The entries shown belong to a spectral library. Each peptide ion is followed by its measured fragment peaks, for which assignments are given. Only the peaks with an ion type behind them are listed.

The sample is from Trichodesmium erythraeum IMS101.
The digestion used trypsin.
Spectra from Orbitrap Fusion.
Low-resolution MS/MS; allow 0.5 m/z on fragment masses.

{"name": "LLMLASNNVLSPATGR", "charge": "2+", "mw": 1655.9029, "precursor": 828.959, "MZ": [175.07,199.09,227.14,232.07,316.01,333.08,358.13,471.22,484.13,501.20,502.22,571.18,588.17,589.28,629.14,701.28,702.30,800.35,801.31,857.31,914.38,915.38,1028.47,1029.46,1098.49,1115.50,1116.44,1138.45,1169.49,1186.46,1187.51,1299.59,1300.57,1430.63,1431.51], "h": [21,34,67,11,23,10,32,10,19,74,16,11,83,24,10,76,35,43,13,20,26,13,35,18,18,100,50,11,23,86,43,34,18,21,11], "assignment": ["y1","a2","b2","y2","y3-17","y3","b3","b4","y5-17","y5","y5+i","y6-17","y6","y6+i","b6","y7","y7+i","y8","y8+i","b8","y9","y9+i","y10","y10+i","y11-17","y11","y11+i","b11-18","y12-17","y12","y12+i","y13","y13+i","y14","y14+i"]}
How sure: almost certain

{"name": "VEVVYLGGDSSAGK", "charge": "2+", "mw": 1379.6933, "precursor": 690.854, "MZ": [135.98,201.06,229.07,328.15,362.17,427.25,449.19,773.34,817.31,954.39], "h": [29,53,100,68,37,29,60,24,23,85], "assignment": ["immonium Y","a2","b2","b3","y4","b4","y5","y9-18","b8","y10"]}
How sure: almost certain